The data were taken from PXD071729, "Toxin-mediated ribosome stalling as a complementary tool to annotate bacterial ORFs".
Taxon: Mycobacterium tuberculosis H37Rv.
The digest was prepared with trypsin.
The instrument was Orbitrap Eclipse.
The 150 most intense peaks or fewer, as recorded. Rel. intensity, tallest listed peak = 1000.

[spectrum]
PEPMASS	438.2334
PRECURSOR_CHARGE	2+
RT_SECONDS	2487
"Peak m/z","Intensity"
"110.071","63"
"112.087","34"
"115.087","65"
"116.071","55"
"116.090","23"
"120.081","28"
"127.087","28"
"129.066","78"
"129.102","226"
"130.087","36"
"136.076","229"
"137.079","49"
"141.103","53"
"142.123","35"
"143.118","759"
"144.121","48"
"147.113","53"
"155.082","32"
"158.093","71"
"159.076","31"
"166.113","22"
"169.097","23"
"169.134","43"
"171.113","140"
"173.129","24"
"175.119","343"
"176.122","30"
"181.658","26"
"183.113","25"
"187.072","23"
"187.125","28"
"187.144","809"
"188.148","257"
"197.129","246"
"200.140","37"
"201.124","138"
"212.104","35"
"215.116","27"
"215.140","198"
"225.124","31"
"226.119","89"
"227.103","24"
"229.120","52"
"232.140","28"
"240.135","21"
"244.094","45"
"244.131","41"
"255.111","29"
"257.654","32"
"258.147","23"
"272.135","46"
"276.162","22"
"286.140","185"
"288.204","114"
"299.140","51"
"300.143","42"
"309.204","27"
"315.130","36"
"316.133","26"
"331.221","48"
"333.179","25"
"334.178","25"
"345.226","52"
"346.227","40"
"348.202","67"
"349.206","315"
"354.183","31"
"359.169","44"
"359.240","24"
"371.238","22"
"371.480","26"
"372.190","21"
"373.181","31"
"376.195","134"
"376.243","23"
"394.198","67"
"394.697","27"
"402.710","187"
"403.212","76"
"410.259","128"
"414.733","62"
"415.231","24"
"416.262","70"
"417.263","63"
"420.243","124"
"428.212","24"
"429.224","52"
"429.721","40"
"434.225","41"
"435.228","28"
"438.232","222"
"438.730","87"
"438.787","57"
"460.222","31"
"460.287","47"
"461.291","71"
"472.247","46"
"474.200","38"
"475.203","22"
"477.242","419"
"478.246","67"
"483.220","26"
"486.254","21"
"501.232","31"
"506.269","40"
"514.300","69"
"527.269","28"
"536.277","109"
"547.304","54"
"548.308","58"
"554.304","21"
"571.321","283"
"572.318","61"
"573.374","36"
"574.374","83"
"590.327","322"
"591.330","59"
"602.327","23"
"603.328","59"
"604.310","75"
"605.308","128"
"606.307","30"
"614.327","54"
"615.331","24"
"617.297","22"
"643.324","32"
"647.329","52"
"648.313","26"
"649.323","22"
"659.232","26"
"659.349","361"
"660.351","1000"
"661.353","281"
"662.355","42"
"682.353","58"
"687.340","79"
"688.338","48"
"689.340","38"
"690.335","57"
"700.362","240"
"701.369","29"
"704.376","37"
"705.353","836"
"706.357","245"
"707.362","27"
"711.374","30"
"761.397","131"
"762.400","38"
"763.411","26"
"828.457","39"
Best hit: GIDLTSNR - 98%
Monoisotopic mass: 874.4508 Da; Precursor error: +1.6 ppm; Bonds covered: 5 of 7; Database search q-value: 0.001; Precursor neutral mass: 874.452 Da
Explained peaks: 175.12 y1; 376.20 y3; 477.24 y4; 590.33 y5; 705.35 y6; 171.11 b2; 286.14 b3; 158.09 y1-NH3; 272.14 y2-NH3; 359.17 y3-NH3; 687.34 y6-H2O; 143.12 a2; 258.15 a3; 429.22 p-H2O++; 438.23 p++; 112.09 R-NH3 immonium; 144.12 a2 isotope; 176.12 y1 isotope; 429.72 p-H2O++ isotope; 438.73 p++ isotope; 478.25 y4 isotope; 591.33 y5 isotope; 688.34 y6-H2O isotope; 689.34 y6-H2O 2nd isotope; 706.36 y6 isotope; 707.36 y6 2nd isotope
Likely interfering peptide: TIGGEALGR/2 at m/z 437.24, with 215.14 b2; 232.14 y2; 345.23 y3; 416.26 y4; 602.33 y6; 659.35 y7